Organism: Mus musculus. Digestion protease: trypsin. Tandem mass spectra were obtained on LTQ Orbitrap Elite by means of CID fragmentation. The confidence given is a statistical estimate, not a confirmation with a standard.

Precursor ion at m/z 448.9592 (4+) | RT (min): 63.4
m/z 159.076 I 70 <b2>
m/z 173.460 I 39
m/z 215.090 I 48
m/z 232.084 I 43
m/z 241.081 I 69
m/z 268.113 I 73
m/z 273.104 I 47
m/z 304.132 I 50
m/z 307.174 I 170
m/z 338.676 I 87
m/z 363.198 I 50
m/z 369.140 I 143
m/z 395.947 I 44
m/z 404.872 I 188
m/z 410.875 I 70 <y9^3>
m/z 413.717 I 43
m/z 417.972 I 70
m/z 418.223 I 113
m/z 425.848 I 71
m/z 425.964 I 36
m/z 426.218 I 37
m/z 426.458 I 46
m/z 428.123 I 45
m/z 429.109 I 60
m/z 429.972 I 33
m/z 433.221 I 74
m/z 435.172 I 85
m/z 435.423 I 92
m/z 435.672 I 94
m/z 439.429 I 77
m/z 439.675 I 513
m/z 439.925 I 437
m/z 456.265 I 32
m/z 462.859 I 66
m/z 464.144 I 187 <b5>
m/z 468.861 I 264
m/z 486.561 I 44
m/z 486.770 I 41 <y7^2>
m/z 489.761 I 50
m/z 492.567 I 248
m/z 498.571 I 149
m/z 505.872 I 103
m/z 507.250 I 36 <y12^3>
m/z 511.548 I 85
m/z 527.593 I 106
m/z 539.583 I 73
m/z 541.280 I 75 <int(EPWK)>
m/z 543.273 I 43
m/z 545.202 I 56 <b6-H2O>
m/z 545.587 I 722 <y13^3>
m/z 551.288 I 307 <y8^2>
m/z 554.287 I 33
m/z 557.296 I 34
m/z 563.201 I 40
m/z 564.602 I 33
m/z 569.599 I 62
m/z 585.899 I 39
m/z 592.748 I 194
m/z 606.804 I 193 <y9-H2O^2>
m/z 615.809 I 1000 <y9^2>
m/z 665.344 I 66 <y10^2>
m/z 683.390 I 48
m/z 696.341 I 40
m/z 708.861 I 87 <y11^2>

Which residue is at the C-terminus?
Lysine [K].

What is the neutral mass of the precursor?
1791.808 Da, the result of (m/z minus 1.00728) times 4.

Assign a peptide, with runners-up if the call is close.
1. SADCSVEEEPWKREK	secure